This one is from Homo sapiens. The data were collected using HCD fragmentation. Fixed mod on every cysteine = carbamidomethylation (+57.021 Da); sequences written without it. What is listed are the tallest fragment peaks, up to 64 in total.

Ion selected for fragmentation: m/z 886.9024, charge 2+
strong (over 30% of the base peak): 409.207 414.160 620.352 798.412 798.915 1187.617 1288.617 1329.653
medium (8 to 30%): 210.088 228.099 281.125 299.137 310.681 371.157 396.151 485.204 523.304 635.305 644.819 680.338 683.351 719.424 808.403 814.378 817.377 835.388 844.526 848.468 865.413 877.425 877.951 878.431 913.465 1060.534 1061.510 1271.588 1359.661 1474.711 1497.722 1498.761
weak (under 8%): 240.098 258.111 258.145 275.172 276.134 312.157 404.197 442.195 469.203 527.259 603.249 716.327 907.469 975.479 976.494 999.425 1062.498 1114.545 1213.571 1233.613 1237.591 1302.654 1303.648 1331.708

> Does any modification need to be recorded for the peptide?
Yes, the peptide bears carbamylation on the N-terminus.

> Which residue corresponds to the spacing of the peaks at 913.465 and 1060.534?
A gap of 147.069 fits phenylalanine (F), residue mass 147.068.

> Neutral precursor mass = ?
1771.790 Da, i.e. (m/z − 1.00728) × 2.

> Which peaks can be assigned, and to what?
- 527.259: y4
- 683.351: y6 +GV
- 814.378: y7 +M
- 913.465: y8 +V
- 1060.534: y9 +F
- 1288.617: y11 +PM
- 644.819: y11(2+)
- 1359.661: y12 +A
- 680.338: y12(2+)
- 1474.711: y13 +D
- 228.099: b2 +(carb)-PS
- 299.137: b3 +A
- 414.160: b4 +D
- 485.204: b5 +A
- 258.145: y2-H2O
- 1271.588: y11-NH3
- 210.088: b2-H2O
- 281.125: b3-H2O
- 396.151: b4-H2O
- 258.111: ADA internal

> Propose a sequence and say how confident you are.
  (carb)-PSADAPMFVMGVNHEK, strong

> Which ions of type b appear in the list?
b2, b3, b4 and b5.